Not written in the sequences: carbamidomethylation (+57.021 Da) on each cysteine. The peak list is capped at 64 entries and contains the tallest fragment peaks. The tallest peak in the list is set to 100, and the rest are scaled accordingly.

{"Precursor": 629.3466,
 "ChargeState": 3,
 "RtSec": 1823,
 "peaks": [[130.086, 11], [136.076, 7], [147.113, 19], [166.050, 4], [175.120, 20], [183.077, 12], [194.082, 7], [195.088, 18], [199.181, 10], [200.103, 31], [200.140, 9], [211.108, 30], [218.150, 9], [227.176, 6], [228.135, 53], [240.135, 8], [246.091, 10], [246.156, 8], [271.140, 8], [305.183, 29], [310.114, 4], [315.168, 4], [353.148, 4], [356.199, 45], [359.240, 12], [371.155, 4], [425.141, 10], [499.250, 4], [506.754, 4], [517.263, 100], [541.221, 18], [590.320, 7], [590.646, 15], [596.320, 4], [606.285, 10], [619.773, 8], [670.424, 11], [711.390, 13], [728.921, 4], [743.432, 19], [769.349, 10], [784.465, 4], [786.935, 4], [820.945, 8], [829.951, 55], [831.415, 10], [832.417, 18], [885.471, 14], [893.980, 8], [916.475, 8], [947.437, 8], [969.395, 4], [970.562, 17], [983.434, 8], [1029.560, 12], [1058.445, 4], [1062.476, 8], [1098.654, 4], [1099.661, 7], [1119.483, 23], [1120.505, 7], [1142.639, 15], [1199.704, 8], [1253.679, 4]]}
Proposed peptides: {"VQSDEKTKGGLIIPDSAK": 0.99}
Chemical formula: C81H140N22O29
Calculated monoisotopic mass: 1885.0157 Da
Bond coverage: 12 of 17
Protein: Co-chaperonin GroES (groES, Q9Z463)
Residues: 15-32
Precursor neutral mass: 1885.018 Da
Residues the ladder does not order: E5-K6, G9-L11, P14-D15
What each peak is: 130.09 y1-NH3, 147.11 y1, 199.18 int. LI-CO, 200.14 a2, 211.11 b2-NH3, 218.15 y2, 227.18 int. LI, 228.14 b2, 305.18 y3, 315.17 b3, 371.16 int. PDSA, 499.25 y5-H2O, 506.75 b10-H2O 2+, 517.26 y5, 541.22 b5-H2O, 596.32 y17 3+, 728.92 y14 2+, 743.43 y7, 820.95 y16-H2O 2+, 829.95 y16 2+, 885.47 y17-NH3 2+, 893.98 y17 2+, 916.48 b8, 970.56 y10, 1098.65 y11, 1199.70 y12

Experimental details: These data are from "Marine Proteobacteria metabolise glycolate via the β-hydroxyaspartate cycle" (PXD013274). Species sampled: Paracoccus denitrificans PD1222. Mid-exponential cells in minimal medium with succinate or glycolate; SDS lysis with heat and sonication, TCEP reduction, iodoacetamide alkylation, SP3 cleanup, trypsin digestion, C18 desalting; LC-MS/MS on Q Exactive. The sample: strain: PD1222; material: cells; time: mid-exponential phase; extract: SDS lysate, tryptic peptides (SP3). Protease used: trypsin. Spectra from Q Exactive.